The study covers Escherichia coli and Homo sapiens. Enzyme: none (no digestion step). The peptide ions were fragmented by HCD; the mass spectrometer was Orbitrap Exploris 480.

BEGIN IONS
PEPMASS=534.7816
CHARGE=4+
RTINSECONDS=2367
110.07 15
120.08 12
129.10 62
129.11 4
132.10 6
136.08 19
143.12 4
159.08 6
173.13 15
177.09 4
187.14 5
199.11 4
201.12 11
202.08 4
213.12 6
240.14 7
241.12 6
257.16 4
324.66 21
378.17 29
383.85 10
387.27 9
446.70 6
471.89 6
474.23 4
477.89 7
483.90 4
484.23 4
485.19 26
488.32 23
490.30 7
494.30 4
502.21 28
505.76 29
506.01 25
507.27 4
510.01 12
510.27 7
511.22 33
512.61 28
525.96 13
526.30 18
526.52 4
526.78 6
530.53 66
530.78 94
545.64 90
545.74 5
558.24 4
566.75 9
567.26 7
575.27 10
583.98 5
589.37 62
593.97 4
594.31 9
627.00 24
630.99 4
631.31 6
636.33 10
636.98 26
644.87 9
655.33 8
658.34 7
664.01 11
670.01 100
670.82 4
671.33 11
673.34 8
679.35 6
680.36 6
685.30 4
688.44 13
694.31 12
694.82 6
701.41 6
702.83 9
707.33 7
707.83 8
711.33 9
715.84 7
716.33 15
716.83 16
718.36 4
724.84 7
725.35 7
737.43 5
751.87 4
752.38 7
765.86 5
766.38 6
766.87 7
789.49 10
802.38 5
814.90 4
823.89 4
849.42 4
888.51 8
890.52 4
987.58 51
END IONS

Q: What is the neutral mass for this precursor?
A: The value is 2135.097 Da, the product of (m/z − 1.00728) and 4.

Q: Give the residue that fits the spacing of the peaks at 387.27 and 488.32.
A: The spacing of 101.05 matches threonine (T), whose residue mass is 101.05.

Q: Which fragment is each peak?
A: y3 +LRV (387.27) | y4 +T (488.32) | y5 +T (589.37) | y6 +V (688.44) | y7 +T (789.49) | y8 +T (890.52) | y9 +P (987.58) | y9++ (494.30) | y14+++ (545.64) | y15+++ +D (583.98) | y16+++ +E (627.00) | y17+++ +E (670.01) | b4 (502.21) | b9++ (575.27) | b9+++ (383.85) | b12++ +PTT (724.84) | y2-NH3 (257.16) | b2-H2O (240.14) | b2-NH3 (241.12) | b4-NH3 (485.19) | b9-NH3++ (566.75) | b12-H2O++ (715.84) | b12-NH3++ (716.33) | b13-NH3++ (765.86) | p-NH3++++ (530.53) | TV-CO internal (173.13) | PT internal (199.11) | TV internal (201.12) | immonium R (129.11) | immonium Y (136.08) | p-NH3++++ iso1 (530.78) | b12-NH3++ iso1 (716.83) | b12++ iso1 (725.35)

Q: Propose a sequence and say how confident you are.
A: KEEDGRYRDPTTVTTLRV (99%)

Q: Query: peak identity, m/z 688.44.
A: mz=688.44; ion=y6; description=the last 6 residues (VTTLRV), charge 1+

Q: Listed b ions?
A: b4, b9 and b12.

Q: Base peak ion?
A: The ion at m/z 670.01 is y17+++, corresponding to the last 17 residues (EEDGRYRDPTTVTTLRV), charge 3+.

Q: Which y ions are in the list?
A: y3, y4, y5, y6, y7, y8, y9, y14, y15, y16 and y17.